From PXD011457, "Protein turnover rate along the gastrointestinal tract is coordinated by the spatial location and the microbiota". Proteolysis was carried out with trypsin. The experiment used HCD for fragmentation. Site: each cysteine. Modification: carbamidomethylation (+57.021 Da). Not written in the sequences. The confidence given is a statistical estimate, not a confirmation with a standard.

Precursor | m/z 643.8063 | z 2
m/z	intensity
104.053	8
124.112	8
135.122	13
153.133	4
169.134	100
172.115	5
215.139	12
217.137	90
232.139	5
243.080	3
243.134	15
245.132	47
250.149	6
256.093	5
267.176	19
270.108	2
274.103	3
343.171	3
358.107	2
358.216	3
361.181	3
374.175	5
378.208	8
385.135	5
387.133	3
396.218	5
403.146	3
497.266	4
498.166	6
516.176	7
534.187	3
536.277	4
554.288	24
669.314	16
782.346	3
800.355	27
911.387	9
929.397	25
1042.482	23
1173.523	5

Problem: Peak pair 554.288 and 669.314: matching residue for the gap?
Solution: The gap equals 115.026 and corresponds to aspartate (D), which has a residue mass of 115.027.

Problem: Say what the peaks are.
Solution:
153.133 y1 +K[Label:13C(6)]
267.176 y2 +N
396.218 y3 +E
497.266 y4 +T
554.288 y5 +G
669.314 y6 +D
800.355 y7 +M
929.397 y8 +E
1042.482 y9 +I
1173.523 y10 +M
245.132 b2 +LM
358.216 b3 +I
135.122 y1-H2O
250.149 y2-NH3
378.208 y3-H2O
536.277 y5-H2O
782.346 y7-H2O
911.387 y8-H2O
217.137 a2
215.139 int. IE-CO
243.134 int. IE
256.093 int. DGT-H2O
274.103 int. DGT
374.175 int. MIE
403.146 int. DGTE
104.053 M immonium

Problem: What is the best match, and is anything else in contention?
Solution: LMIEMDGTENK[Label:13C(6)], probability 0.99

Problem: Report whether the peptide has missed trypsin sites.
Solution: Missed sites: 0.